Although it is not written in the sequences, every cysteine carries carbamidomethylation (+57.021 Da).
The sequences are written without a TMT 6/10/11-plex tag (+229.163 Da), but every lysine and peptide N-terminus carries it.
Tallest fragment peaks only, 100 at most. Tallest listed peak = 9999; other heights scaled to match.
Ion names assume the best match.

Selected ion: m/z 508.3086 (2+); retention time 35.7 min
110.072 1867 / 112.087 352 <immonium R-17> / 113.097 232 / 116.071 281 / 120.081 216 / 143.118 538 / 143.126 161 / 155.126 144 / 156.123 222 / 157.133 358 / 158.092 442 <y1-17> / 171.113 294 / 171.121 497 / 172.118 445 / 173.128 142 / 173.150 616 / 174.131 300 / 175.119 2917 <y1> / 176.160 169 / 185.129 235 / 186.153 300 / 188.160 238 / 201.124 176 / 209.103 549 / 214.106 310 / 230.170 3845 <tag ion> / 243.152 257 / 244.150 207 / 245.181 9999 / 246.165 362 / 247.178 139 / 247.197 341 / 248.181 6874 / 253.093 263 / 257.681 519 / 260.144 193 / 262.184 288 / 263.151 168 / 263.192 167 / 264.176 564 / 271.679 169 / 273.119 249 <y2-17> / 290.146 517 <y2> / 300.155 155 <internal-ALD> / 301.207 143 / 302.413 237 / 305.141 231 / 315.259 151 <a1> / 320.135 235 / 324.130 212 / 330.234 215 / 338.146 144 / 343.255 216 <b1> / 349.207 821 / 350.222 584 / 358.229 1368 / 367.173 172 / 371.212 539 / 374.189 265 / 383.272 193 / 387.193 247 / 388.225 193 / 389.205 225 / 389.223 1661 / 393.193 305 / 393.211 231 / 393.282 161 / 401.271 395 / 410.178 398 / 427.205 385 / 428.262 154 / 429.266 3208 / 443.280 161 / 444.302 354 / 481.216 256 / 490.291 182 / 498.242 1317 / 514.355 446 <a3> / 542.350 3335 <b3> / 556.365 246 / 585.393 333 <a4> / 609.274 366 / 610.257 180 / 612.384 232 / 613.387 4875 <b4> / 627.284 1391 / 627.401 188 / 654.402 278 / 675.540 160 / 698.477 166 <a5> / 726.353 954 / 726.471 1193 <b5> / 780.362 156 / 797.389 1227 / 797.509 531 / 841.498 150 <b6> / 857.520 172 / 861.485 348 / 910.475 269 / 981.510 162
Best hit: IQAALDR (55%) or AAALGLDR (5%)
Likely interfering peptide: QAIAIAVEAHDR [z=3] - y3 427.21, b2 429.27, y4 498.24, y5 627.28, y6 726.35, y7 797.39, b6 797.51, y8 910.48, y9 981.51

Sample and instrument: Organism(s): Synechococcus elongatus PCC 7942 = FACHB-805. Sample details: strain: PCC 7942; method: TMT labelling, nanoLC-MS/MS Q Exactive HF-X, HCD DDA; mixed conditions: uninduced, 2 h induced, 4 h induced degron system (3 replicates each). Proteolysis was carried out with trypsin.